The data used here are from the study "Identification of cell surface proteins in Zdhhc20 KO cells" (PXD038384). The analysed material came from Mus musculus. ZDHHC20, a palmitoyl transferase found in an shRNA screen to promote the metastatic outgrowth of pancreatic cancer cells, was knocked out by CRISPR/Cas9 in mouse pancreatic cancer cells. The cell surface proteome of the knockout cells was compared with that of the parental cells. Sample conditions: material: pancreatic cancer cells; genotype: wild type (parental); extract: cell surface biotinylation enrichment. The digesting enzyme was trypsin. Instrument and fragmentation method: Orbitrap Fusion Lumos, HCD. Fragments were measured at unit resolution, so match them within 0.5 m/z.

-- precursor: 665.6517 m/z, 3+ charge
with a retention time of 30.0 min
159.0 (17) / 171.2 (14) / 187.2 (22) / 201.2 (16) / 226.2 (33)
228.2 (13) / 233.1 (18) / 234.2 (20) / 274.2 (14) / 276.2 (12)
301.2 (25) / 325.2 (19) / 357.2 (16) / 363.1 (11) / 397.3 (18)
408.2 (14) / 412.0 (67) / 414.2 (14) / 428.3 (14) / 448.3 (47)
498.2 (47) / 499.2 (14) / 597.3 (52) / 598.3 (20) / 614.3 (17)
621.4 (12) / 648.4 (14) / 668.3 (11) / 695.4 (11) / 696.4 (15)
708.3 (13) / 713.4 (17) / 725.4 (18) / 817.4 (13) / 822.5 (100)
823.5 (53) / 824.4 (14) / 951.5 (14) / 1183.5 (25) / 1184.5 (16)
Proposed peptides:
1. GENLEAVVCEEPQVTYSK | 0.99
Calculated monoisotopic mass: 1993.9303 Da
Mass error: +1.5 ppm
Matched intensity: 68%
Backbone bonds with an ion: 13 of 17
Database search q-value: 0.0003
Source protein: CD99 antigen-like protein 2 (Cd99l2, Q8BIF0)
Protein positions: 204-221
Residues whose order the peaks leave open: G1-E2, E5-A6, C9-E10, S17-K18
Assigned peaks: 159.0 a(2), 187.2 b(2), 234.2 y(2), 301.2 b(3), 357.2 b(7)++, 397.3 y(3), 412.0 y(7)++, 414.2 b(4), 498.2 y(4), 499.2 y(4) isotope, 597.3 y(5), 598.3 y(5) isotope, 614.3 b(6), 695.4 b(7)-H2O, 696.4 b(7)-NH3, 708.3 y(6)-NH3, 713.4 b(7), 725.4 y(6), 822.5 y(7), 823.5 y(7) isotope, 951.5 y(8), 1183.5 y(10), 1184.5 y(10) isotope